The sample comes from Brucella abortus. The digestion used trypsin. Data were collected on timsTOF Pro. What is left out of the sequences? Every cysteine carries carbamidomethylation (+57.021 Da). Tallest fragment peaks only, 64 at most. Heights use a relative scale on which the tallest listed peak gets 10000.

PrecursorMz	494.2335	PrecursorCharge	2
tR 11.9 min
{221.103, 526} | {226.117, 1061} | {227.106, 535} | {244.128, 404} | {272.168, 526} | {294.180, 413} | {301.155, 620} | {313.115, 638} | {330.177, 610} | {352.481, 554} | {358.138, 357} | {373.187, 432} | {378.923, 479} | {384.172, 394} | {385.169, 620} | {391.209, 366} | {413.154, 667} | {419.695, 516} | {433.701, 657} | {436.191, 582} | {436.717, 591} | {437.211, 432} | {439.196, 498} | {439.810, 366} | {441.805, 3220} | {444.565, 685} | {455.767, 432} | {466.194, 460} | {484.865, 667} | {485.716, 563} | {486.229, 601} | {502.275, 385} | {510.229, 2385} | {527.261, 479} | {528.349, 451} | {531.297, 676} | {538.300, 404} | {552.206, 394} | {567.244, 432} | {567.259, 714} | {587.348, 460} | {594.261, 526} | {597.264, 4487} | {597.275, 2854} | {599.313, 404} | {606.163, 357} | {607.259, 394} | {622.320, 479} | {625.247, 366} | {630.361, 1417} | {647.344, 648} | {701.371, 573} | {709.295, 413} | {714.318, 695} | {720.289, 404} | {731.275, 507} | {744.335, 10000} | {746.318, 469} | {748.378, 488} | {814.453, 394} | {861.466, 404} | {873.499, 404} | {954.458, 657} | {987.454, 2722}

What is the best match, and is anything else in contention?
{"DKFSGYDR": "98%"}

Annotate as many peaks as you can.
mz,ion
226.117,b2-H2O
227.106,b2-NH3
244.128,b2
373.187,b3-H2O
436.191,y3-NH3
436.717,y7++
485.716,p-NH3++
510.229,y4
597.264,y5
744.335,y6
987.454,p

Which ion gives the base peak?
Peak at m/z 744.335, assigned y6: the last 6 residues (FSGYDR), charge 1+.

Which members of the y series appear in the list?
y4, y5, y6 and y7.